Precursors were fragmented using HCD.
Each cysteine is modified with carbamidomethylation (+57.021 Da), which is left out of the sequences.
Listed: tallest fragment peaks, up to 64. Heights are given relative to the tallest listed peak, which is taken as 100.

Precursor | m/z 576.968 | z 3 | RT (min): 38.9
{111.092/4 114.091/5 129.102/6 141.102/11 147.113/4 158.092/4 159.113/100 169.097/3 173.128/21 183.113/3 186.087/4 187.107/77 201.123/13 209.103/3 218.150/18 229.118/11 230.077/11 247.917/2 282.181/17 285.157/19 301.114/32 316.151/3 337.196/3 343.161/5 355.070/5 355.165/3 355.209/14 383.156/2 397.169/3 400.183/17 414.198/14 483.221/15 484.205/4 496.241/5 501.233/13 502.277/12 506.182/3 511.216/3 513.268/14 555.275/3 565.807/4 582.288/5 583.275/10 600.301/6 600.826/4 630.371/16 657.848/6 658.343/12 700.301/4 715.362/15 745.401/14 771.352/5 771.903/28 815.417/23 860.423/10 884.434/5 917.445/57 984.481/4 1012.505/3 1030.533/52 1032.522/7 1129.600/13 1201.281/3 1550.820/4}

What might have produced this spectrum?
* VSLDNAVLGDDKFHAK: 99%

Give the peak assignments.
129.102 [y1-H2O+], 147.113 [y1+], 158.092 [int NA-CO], 159.113 [a2+], 169.097 [b2-H2O+], 186.087 [int NA], 187.107 [b2+], 201.123 [y2-NH3+], 209.103 [int HA], 218.150 [y2+], 229.118 [int LD], 230.077 [int DN], 282.181 [b3-H2O+], 285.157 [int NAV], 301.114 [int DNA], 316.151 [int SLD], 337.196 [y3-H2O+], 343.161 [int LDN], 355.209 [y3+], 400.183 [int DNAV], 414.198 [int LDNA], 502.277 [y4+], 582.288 [b6-H2O+], 583.275 [b6-NH3+], 600.301 [b6+], 600.826 [y11++], 630.371 [y5+], 657.848 [y12++], 715.362 [y13++], 745.401 [y6+], 771.903 [y14++], 815.417 [y15++], 860.423 [y7+], 917.445 [y8+], 1012.505 [y9-H2O+], 1030.533 [y9+], 1129.600 [y10+]

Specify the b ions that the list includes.
b2 and b6.

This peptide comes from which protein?
Transferrin receptor protein 2 (TFR2, Q9UP52), residues 505 to 520.

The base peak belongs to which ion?
The m/z 159.113 peak is a2+, meaning the first 2 residues (VS), charge 1+, minus CO.

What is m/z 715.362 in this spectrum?
At m/z 715.362 the ion is y13++, which denotes the last 13 residues (DNAVLGDDKFHAK), charge 2+.